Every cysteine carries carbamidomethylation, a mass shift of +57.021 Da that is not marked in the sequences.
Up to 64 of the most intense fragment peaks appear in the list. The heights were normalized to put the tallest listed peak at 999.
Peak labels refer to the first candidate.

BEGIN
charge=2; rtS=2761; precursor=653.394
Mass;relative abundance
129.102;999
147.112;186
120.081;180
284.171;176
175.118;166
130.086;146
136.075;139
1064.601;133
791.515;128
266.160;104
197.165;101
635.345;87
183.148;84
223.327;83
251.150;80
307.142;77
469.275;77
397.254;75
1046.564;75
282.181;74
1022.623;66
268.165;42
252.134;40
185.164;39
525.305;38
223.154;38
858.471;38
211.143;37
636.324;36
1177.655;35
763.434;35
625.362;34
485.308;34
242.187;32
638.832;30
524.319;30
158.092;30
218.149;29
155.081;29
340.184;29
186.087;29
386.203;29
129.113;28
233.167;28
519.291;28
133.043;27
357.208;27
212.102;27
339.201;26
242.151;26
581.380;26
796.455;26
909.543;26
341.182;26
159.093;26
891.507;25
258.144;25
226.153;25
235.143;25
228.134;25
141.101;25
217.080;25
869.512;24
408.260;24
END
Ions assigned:
ion	m/z
y1-H2O	129.102
y1	147.112
y2	284.171
y1-NH3	130.086
y10	1064.601
y7	791.515
y2-H2O	266.160
y3	397.254
APL internal	282.181
b10	1022.623
b2	242.187
b3-NH3	340.184
b3	357.208
b3-H2O	339.201
y5	581.380
b8	796.455
b9	909.543
Peptide candidates:
  KIDSAPLALLHK (secure)
Modified residues: none
Molecular formula: C60H104N16O16
Intensity explained: 50%
Source protein: Serine/threonine-protein kinase Chk1 (Chek1, O35280)
Protein positions: 233-244
Measured neutral mass: 1304.773 Da
Order not fixed by the main ion series: K1-I2, S4-A5, P6-L7

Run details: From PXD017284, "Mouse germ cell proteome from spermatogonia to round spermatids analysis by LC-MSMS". The sample derives from Mus musculus. The sample: material: male germ cells; fraction: fraction 5. Digestion: trypsin. MS2 spectra: HCD, acquired on Q Exactive HF.